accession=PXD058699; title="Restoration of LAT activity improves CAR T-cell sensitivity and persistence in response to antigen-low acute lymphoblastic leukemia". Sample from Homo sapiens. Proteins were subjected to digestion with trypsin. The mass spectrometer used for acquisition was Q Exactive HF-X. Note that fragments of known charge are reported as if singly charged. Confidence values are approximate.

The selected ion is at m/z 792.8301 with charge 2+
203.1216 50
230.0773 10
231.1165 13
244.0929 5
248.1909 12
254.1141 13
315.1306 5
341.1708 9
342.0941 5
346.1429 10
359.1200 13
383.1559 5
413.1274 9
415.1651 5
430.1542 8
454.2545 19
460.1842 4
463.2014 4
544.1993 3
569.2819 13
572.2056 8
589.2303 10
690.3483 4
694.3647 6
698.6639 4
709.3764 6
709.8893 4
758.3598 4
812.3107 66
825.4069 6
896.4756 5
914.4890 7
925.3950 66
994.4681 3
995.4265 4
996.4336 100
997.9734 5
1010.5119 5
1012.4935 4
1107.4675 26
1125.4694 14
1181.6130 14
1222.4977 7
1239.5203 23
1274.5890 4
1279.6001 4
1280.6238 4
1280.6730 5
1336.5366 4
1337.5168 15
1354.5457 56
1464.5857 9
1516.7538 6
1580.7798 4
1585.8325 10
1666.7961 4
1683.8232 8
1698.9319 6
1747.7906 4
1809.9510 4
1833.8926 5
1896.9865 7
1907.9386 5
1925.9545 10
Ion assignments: nothing assigned
Peptide candidates: none found
Precursor neutral mass: 1583.646 Da